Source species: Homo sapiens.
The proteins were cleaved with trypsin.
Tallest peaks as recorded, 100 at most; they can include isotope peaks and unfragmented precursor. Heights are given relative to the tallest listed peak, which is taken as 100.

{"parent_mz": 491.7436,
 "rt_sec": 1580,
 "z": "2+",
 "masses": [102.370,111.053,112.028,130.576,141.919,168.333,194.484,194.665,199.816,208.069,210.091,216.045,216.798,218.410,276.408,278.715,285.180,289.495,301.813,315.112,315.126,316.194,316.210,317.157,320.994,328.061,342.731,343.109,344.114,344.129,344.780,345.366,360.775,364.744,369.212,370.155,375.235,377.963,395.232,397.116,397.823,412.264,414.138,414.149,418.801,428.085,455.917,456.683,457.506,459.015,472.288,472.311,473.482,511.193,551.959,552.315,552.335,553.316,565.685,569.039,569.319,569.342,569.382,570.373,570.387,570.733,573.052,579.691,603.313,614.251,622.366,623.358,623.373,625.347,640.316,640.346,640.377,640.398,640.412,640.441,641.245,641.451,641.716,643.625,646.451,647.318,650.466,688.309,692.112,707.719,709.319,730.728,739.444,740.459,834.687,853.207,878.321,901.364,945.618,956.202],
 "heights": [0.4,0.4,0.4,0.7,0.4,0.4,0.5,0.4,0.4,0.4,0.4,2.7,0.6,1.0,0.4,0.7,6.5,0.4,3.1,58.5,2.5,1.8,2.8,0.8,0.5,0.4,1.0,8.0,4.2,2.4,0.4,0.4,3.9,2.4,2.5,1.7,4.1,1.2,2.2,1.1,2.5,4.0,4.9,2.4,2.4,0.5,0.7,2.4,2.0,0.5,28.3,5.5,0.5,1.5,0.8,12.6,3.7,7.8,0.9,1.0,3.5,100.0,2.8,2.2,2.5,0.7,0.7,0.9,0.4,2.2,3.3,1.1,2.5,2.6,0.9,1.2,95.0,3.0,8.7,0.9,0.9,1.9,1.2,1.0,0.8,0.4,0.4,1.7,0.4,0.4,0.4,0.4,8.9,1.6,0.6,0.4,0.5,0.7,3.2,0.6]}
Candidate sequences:
#1 Y(+79.97)VAPPSLR | very strong, 99%
Chemical formula: C42H68N11O14P | Matched intensity: 74% | Cleavages seen: 5 of 7 | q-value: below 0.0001 | Organism: Homo sapiens | Neutral mass: 981.473 Da | Residues the ladder does not order: S6-R8
Fragment annotation:
ion	m/z
a(1)	216.045
a(2)	315.112
b(2)	343.109
b(2) isotope	344.114
y(3)	375.235
int PPSL	395.232
b(3)	414.138
y(4)	472.288
b(4)	511.193
y(5)-NH3	552.315
y(5)-NH3 isotope	553.316
y(5)	569.342
y(6)-H2O	622.366
y(6)-NH3	623.358
y(6)-H2O isotope	623.373
y(6)	640.377
y(7)	739.444